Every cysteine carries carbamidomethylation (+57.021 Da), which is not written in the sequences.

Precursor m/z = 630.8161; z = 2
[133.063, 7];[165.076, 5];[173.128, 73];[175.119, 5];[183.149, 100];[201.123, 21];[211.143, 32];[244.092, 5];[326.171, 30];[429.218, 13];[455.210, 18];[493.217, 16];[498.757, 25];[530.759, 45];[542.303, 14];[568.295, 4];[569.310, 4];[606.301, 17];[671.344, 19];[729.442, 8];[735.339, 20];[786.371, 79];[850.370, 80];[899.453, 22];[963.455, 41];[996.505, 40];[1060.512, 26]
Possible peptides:
1. SLPLDEINGM(+15.99)R (0.99)
Modified residues: oxidation on M10
Monoisotopic mass: 1259.6180 Da
Error: -0.3 ppm
Share of listed intensity explained: 96%
Cleavages seen: 7 of 10
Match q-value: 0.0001
From protein: Uncharacterized protein (CHLRE_17g705000v5, A8IPQ9)
Observed mass: 1259.618 Da
Peak annotations:
internal LP-CO 183.149
y7 850.370
y7-CH4SO 786.371
a2 173.128
y9^2 530.759
y8 963.455
y9-CH4SO 996.505
internal LP 211.143
internal PLD 326.171
y9 1060.512
y9-CH4SO^2 498.757
y8-CH4SO 899.453
b2 201.123
y6 735.339
y6-CH4SO 671.344
internal PLDE 455.210
y5 606.301
y4 493.217
y5-CH4SO 542.303
y4-CH4SO 429.218
y1 175.119
internal PLDEI 568.295

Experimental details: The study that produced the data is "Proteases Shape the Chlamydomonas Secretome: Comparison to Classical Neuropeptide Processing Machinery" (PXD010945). Sampled organism(s): Chlamydomonas reinhardtii. Conditions of this sample: material: soluble secretome of mating gametes; extract: SDS-PAGE gel slice, tryptic digest. Proteolysis: trypsin. The data come from Orbitrap Fusion.